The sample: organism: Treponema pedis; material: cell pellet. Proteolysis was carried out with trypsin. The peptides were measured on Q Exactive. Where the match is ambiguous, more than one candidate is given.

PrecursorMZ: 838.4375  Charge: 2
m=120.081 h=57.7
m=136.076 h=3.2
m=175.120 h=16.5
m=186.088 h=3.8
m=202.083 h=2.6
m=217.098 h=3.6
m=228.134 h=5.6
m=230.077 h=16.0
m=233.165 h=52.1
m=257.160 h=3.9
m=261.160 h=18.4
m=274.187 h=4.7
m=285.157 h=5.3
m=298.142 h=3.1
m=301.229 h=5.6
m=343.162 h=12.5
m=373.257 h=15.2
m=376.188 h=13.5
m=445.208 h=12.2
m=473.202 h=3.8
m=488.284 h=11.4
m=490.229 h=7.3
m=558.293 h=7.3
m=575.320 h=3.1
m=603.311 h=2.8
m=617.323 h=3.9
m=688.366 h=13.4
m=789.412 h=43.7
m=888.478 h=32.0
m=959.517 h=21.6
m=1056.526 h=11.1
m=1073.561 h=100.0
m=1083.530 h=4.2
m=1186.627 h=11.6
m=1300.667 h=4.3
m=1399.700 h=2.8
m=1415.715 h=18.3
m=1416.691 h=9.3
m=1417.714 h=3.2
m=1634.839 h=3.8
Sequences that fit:
1. FIDNINAVTAEDVVR - 99%
Elemental formula: C73H118N20O25 | Error: +1.6 ppm | Explained intensity: 87% | Backbone bonds with an ion: 13 of 14 | Protein match: Peptidase M16 domain-containing protein (TPE_0594, S5ZSN0) | Protein positions: 438-452 | Stretches of unproven order: F1-I2
Interpreted peaks:
m=120.081 h=57.7 immonium F
m=136.076 h=3.2 ?
m=175.120 h=16.5 y1
m=186.088 h=3.8 internal NA
m=202.083 h=2.6 internal DN-CO
m=217.098 h=3.6 ?
m=228.134 h=5.6 internal NI
m=230.077 h=16.0 internal DN
m=233.165 h=52.1 a2
m=257.160 h=3.9 y2-NH3
m=261.160 h=18.4 b2
m=274.187 h=4.7 y2
m=285.157 h=5.3 internal NAV
m=298.142 h=3.1 ?
m=301.229 h=5.6 ?
m=343.162 h=12.5 internal IDN
m=373.257 h=15.2 y3
m=376.188 h=13.5 b3
m=445.208 h=12.2 ?
m=473.202 h=3.8 b4-NH3
m=488.284 h=11.4 y4
m=490.229 h=7.3 b4
m=558.293 h=7.3 ?
m=575.320 h=3.1 a5
m=603.311 h=2.8 b5
m=617.323 h=3.9 y5
m=688.366 h=13.4 y6
m=789.412 h=43.7 y7
m=888.478 h=32.0 y8
m=959.517 h=21.6 y9
m=1056.526 h=11.1 y10-NH3
m=1073.561 h=100.0 y10
m=1083.530 h=4.2 ?
m=1186.627 h=11.6 ?
m=1300.667 h=4.3 ?
m=1399.700 h=2.8 ?
m=1415.715 h=18.3 y13
m=1416.691 h=9.3 ?
m=1417.714 h=3.2 ?
m=1634.839 h=3.8 ?